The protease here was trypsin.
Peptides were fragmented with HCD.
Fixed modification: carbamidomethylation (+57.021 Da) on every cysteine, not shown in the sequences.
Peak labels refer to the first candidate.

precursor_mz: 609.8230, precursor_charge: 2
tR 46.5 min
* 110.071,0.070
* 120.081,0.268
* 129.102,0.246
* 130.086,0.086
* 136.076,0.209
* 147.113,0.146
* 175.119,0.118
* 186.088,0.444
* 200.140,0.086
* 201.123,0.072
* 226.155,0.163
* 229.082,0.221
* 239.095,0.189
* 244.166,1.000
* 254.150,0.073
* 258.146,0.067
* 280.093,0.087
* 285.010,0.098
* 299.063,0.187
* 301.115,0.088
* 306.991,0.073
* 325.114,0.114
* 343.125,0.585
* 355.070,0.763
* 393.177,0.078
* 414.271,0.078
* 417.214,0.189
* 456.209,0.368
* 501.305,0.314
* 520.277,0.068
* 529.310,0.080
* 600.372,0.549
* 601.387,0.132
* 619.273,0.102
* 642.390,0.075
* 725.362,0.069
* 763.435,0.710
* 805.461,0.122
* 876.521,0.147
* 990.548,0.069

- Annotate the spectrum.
  y1 +K 147.113, y2 +P 244.166, y4 +GL 414.271, y5 +S 501.305, y6 +V 600.372, y7 +Y 763.435, y8 +L 876.521, b2 +[Acetyl]-DA 229.082, b3 +N 343.125, b4 +L 456.209, b5 +Y 619.273, y1-H2O 129.102, y1-NH3 130.086, y2-H2O 226.155, b3-H2O 325.114, int. AN 186.088, int. SGL 258.146, immonium Y 136.076

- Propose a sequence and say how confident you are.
  [Acetyl]-DANLYVSGLPK [99%]

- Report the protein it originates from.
  ELAV-like protein 4 (ELAVL4, P26378), residues 136 to 146; the same sequence is also encoded elsewhere (other genes: 2).

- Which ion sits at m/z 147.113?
  The peak at m/z 147.113 is y1: the last residue (K), charge 1+.

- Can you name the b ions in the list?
  b2, b3, b4 and b5.

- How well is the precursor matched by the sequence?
  The error is +1.8 ppm relative to the theoretical m/z of 609.8219.